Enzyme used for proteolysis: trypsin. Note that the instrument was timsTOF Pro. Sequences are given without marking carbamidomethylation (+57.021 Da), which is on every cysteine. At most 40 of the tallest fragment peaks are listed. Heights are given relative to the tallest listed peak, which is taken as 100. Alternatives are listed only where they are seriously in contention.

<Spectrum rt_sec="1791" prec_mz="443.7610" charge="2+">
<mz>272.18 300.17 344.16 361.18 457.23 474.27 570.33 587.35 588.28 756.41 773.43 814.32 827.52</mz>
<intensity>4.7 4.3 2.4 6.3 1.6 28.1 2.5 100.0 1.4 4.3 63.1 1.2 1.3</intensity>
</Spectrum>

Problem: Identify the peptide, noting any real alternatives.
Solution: IWLIGER
Assignment confidence: 0.99

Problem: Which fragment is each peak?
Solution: y5 587.35, y6 773.43, y4 474.27, y3 361.18, a2 272.18, b2 300.17, y6-NH3 756.41, y5-NH3 570.33, y3-NH3 344.16

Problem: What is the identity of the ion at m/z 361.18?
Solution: m/z 361.18, ion y3, the last 3 residues (GER), charge 1+.

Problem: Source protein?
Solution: Uncharacterized protein (L916_15141, W2IDC4), residues 452 to 458; number of other genes with the same peptide: 5.

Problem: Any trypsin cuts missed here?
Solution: None.